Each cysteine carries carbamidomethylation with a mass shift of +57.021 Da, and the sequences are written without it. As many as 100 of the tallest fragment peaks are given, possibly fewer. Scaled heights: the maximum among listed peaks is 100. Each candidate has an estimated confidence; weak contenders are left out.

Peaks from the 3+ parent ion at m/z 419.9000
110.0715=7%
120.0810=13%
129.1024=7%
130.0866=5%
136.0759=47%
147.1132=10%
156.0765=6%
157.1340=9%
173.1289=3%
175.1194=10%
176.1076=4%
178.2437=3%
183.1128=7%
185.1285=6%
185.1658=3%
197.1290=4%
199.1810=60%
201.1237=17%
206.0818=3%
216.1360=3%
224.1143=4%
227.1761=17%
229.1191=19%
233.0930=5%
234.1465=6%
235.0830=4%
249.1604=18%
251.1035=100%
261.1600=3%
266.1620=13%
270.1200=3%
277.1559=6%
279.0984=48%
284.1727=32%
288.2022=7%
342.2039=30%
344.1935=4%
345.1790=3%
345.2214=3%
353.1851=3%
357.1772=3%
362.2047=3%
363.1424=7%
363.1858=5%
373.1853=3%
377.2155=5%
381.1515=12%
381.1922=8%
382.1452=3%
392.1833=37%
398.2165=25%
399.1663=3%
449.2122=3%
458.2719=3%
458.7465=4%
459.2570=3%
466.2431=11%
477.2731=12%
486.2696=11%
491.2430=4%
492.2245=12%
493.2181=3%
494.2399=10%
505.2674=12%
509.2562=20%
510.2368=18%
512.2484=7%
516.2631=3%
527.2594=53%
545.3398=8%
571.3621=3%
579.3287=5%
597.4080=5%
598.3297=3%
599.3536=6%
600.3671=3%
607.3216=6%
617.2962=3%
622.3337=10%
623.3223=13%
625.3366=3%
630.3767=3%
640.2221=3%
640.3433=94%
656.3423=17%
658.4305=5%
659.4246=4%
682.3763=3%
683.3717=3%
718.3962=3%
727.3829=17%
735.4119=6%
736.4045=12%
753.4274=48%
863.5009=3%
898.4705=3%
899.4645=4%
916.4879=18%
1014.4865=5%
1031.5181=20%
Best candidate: IIDYLIENHK
Confidence: near certain
Mass error: +1.3 ppm
Backbone bonds with an ion: 8 of 9
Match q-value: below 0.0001
From protein: Adenylosuccinate synthetase (adss-1, P91134)
Position in protein: 47-56
Labelled peaks:
* 147.1132 = y1 +K
* 284.1727 = y2 +H
* 398.2165 = y3 +N
* 527.2594 = y4 +E
* 640.3433 = y5 +I
* 753.4274 = y6 +L
* 377.2155 = y6++
* 916.4879 = y7 +Y
* 458.7465 = y7++
* 1031.5181 = y8 +D
* 516.2631 = y8++
* 227.1761 = b2 +II
* 342.2039 = b3 +D
* 505.2674 = b4 +Y
* 129.1024 = y1-H2O
* 130.0866 = y1-NH3
* 266.1620 = y2-H2O
* 381.1922 = y3-NH3
* 510.2368 = y4-NH3
* 622.3337 = y5-H2O
* 623.3223 = y5-NH3
* 735.4119 = y6-H2O
* 736.4045 = y6-NH3
* 899.4645 = y7-NH3
* 1014.4865 = y8-NH3
* 199.1810 = a2
* 477.2731 = a4
* 201.1237 = int ID-CO
* 229.1191 = int ID
* 249.1604 = int YL-CO
* 251.1035 = int DY-CO
* 277.1559 = int YL
* 279.0984 = int DY
* 357.1772 = int IEN
* 363.1424 = int ENH-H2O
* 381.1515 = int ENH
* 392.1833 = int IDY
* 494.2399 = int IENH
* 110.0715 = Imm-H
* 136.0759 = Imm-Y

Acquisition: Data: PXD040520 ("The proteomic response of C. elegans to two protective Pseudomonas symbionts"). Species: Caenorhabditis elegans. Sample details: material: whole body; genotype: wild type; treatment: Escherichia coli OP50 (control); time: 12 h post L4 (young adult); medium: peptone-free medium plates. Proteolytic enzyme: trypsin. Fragmentation by HCD; spectra measured on Orbitrap Fusion Lumos.